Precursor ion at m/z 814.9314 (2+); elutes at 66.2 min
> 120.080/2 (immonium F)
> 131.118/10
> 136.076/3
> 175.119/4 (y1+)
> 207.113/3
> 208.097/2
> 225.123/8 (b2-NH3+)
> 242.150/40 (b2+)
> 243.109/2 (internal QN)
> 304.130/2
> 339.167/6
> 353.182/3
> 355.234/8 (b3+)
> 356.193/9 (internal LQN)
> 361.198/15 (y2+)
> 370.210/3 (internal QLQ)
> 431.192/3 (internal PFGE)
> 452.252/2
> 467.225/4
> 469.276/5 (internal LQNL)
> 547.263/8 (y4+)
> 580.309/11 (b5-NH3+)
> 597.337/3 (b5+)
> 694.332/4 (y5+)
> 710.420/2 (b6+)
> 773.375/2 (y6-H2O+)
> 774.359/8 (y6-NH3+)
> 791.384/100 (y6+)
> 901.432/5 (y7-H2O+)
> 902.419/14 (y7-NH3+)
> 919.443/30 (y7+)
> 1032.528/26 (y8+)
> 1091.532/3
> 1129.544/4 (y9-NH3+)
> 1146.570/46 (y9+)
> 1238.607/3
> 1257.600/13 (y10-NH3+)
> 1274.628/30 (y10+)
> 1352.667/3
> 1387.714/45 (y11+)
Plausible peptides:
#1 LQLQNLQPFGEWR, confident, 99%
Formula: C75H113N21O20 | Monoisotopic mass: 1627.8471 Da | Precursor error: +0.7 ppm | Cleavages seen: 10 of 12 | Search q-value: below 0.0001 | Protein: GTP cyclohydrolase 1 type 2 homolog (FUT82_16400, A0A0B7GUD7) | Residues: 118-130 | Measured neutral mass: 1627.848 Da

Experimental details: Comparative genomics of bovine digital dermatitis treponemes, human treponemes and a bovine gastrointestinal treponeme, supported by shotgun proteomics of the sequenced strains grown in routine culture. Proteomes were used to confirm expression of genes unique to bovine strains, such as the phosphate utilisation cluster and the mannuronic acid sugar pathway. Enzyme: trypsin. Instrument: Q Exactive.